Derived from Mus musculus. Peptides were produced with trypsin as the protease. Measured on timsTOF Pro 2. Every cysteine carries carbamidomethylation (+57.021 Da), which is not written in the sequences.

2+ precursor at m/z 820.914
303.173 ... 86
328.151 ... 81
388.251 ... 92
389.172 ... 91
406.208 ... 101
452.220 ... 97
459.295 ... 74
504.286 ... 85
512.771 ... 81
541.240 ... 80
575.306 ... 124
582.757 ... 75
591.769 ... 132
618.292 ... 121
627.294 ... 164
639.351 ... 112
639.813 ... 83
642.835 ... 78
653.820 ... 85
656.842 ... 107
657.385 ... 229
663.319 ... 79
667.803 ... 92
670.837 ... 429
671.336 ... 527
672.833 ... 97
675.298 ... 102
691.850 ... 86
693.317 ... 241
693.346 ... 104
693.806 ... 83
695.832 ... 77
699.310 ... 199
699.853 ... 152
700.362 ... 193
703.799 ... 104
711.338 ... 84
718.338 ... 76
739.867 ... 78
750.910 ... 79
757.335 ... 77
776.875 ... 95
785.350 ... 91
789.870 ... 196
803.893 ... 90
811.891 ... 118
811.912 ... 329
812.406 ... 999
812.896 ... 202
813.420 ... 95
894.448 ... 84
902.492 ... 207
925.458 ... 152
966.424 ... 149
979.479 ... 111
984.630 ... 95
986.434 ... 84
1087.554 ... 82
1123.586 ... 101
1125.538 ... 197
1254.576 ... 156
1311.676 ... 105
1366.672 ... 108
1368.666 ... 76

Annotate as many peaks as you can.
812.406 is p-NH3++; 811.912 is p-H2O++; 657.385 is y6; 902.492 is y9; 627.294 is b13++; 699.853 is y14++; 966.424 is b10-H2O; 591.769 is b12++; 575.306 is y11-H2O++; 618.292 is b13-H2O++; 1366.672 is b14; 1311.676 is y13; 388.251 is y3; 541.240 is b11++; 582.757 is b12-H2O++; 459.295 is y4

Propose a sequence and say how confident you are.
ELSSGQHSGTPTALQK
Assignment confidence: 0.99

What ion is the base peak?
The ion observed at m/z 812.406 is p-NH3++. It represents the whole peptide after loss of ammonia.

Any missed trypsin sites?
None present.